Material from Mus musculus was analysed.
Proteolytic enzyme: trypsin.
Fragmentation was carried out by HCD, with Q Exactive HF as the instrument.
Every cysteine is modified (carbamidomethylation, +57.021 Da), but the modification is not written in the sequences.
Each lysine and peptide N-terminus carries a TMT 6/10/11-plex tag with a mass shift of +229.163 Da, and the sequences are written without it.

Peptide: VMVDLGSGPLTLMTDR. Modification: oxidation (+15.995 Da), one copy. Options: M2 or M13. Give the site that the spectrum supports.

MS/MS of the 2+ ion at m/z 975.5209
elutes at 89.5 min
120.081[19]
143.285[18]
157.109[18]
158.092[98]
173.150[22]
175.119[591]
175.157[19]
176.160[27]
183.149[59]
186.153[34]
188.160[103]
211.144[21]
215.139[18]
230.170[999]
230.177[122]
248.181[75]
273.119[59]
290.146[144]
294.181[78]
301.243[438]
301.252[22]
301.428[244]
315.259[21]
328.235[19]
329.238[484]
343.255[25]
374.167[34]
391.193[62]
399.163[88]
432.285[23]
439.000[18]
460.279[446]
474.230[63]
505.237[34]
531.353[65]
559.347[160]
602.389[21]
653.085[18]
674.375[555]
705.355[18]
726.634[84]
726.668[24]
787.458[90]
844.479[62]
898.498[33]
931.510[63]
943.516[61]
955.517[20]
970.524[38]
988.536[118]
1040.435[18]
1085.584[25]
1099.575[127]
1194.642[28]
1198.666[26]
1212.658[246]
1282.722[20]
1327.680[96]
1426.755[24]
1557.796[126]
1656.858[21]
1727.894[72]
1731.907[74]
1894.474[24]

The modification resides on M13; written in full, VMVDLGSGPLTLM(+15.99)TDR. The site that agrees with b2 at 460.279, b3 at 559.347 and b4 at 674.375 is M13 and not M2.

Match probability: 99%
Identified fragments:
mz,ion
175.119,y1 +R
290.146,y2 +D
391.193,y3 +T
329.238,b1 +V
460.279,b2 +M
559.347,b3 +V
674.375,b4 +D
787.458,b5 +L
844.479,b6 +G
931.510,b7 +S
988.536,b8 +G
1085.584,b9 +P
1198.666,b10 +L
157.109,y1-H2O
158.092,y1-NH3
273.119,y2-NH3
374.167,y3-NH3
474.230,y4-CH4SO
898.498,y8-CH4SO
955.517,y9-CH4SO
1099.575,y11-CH4SO
1212.658,y12-CH4SO
1327.680,y13-CH4SO
1426.755,y14-CH4SO
1557.796,y15-CH4SO
970.524,b8-H2O
301.243,a1
432.285,a2
531.353,a3
943.516,parent-CH4SO++
183.149,int(PL-CO)
211.144,int(PL)
215.139,int(LT)
230.170,whole tag